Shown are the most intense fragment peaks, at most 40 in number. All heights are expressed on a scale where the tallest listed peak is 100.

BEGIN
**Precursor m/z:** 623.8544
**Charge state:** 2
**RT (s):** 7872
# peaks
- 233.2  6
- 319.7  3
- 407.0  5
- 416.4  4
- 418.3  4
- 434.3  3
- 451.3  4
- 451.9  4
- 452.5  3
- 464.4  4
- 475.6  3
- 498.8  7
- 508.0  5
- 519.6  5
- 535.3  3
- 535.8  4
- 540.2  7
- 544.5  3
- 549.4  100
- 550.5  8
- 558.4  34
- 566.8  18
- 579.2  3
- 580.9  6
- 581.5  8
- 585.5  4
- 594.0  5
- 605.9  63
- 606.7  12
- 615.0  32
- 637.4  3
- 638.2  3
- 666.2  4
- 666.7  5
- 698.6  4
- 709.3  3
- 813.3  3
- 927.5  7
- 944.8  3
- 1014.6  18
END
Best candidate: (tmtpro)-LTFFNSTL
Probability: 0.99
Next best: nothing close
Modified residues: a TMTpro tag on the N-terminus | Calculated monoisotopic mass: 1245.6930 Da | Explained intensity: 20% | From protein: Cytosolic 10-formyltetrahydrofolate dehydrogenase (Aldh1l1, Q8R0Y6) | Organism: Mus musculus | Cleavage: one end was not made by the enzyme | Order taken from the database: T2-F3, T7-L8
Ion assignments: y2 (233.2) | y4-18 (416.4) | b1 (418.3) | y4 (434.3) | y5 (581.5) | prec-18^2 (615.0) | b4 (813.3) | b5 (927.5) | b6 (1014.6)

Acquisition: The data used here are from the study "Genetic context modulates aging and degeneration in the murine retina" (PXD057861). In terms of species, the sample is from Mus musculus. Experimental condition: material: retina; mixed conditions: nine mouse strains at 4, 12 and 18 months, both sexes, plus pooled carrier channel. The peptides come from proteins digested with trypsin. Data were collected with CID fragmentation on Orbitrap Eclipse. Fragment m/z values are accurate only to about 0.5.